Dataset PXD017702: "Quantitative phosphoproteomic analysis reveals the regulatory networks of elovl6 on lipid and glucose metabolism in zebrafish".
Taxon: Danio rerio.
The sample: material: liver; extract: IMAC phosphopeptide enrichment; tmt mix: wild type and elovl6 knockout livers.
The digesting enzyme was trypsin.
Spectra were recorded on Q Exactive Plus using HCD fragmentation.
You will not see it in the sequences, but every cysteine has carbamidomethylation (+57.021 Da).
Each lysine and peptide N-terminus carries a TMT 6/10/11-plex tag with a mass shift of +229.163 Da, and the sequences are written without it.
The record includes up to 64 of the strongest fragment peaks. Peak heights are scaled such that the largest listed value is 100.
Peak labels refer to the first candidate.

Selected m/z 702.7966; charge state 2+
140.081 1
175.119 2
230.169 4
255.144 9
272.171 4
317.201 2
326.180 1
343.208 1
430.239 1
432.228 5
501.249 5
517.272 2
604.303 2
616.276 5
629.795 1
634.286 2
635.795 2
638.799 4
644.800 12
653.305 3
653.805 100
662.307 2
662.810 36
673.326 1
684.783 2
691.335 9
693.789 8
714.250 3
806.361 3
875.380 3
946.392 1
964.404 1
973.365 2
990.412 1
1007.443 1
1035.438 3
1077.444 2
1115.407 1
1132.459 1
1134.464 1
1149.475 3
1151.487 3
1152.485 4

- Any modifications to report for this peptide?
  Yes, it has phosphorylation on S3.

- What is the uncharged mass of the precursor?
  Neutral mass = 2 × (m/z − 1.00728) = 1403.579 Da.

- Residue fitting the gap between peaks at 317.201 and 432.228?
  The gap is 115.027, which matches aspartate (D), residue mass 115.027.

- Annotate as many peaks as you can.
  653.805 → precursor-H3PO4++
691.335 → y7
255.144 → y2-NH3
693.789 → precursor-H2O++
432.228 → b2
616.276 → b4-H3PO4
501.249 → b3-H3PO4
272.171 → y2
230.169 → cleaved tag
806.361 → y8
875.380 → y9-H3PO4
1035.438 → b9-H3PO4
714.250 → b4
175.119 → y1
317.201 → b1
517.272 → y5
604.303 → y6
973.365 → y9
990.412 → y10-H3PO4
343.208 → y3
673.326 → y7-H2O
1115.407 → b9-H2O
326.180 → y3-NH3
964.404 → b8-H3PO4
430.239 → y4

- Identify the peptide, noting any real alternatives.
  SDS(ph)DSSSSAPR (99%)

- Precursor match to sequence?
  Theory gives m/z 702.7957; the error is then +1.3 ppm.